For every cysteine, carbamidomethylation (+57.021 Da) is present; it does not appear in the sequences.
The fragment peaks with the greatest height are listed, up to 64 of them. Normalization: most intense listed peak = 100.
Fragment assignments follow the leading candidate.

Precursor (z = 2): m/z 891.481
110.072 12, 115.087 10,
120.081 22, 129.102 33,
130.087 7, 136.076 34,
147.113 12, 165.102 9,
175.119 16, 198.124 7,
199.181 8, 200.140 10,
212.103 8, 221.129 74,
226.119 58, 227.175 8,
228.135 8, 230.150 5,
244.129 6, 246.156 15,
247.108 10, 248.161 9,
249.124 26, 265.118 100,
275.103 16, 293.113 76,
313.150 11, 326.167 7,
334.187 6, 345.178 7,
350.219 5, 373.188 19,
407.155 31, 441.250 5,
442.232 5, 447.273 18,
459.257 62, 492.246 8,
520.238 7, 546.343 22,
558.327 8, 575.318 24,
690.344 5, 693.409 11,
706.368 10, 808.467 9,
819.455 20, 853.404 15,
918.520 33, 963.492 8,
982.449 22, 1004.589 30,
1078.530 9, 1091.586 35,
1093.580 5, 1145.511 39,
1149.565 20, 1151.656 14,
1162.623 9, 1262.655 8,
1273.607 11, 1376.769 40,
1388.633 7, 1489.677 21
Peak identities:
m/z 147.113: y(1)+ +K
m/z 248.161: y(2)+ +T
m/z 459.257: y(4)+ +PN
m/z 558.327: y(5)+ +V
m/z 808.467: y(7)+ +HL
m/z 1004.589: y(9)+ +PV
m/z 1151.656: y(10)+ +F
m/z 1376.769: y(12)+ +PQ
m/z 293.113: b(2)+ +EY
m/z 129.102: y(1)-H2O+
m/z 130.087: y(1)-NH3+
m/z 230.150: y(2)-H2O+
m/z 345.178: y(3)-NH3+
m/z 441.250: y(4)-H2O+
m/z 442.232: y(4)-NH3+
m/z 275.103: b(2)-H2O+
m/z 265.118: a(2)+
m/z 313.150: internal PNT
m/z 334.187: internal PVH
m/z 350.219: internal VHL
m/z 373.188: internal PQF
m/z 447.273: internal PVHL
m/z 546.343: internal PVHLV
m/z 706.368: internal PQFPVH
m/z 110.072: imm H
m/z 120.081: imm F
m/z 136.076: imm Y
Call: EYLPQFPVHLVPNTK (firm)
PTMs: none
Chemical formula: C85H128N20O22
Theoretical neutral mass: 1780.9512 Da
Cleavages seen: 9 of 14
From protein: GPI-anchor transamidase (LOC118266341, A0A9R0EHR4)
Precursor neutral mass: 1780.947 Da

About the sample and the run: The study's record names Spodoptera frugiperda and Trichoplusia ni. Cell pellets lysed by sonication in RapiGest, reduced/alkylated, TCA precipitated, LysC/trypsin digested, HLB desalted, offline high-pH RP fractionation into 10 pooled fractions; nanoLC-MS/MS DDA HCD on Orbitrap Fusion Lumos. Conditions of this sample: strain: Sf21; material: cells; extract: tryptic peptides, high pH reversed-phase prefractionated; method: MaxQuant Andromeda peak list, HCD FTMS. The peptides come from proteins digested with trypsin. Multiply charged fragments may be listed at their singly charged m/z, since the data were charge-deconvoluted.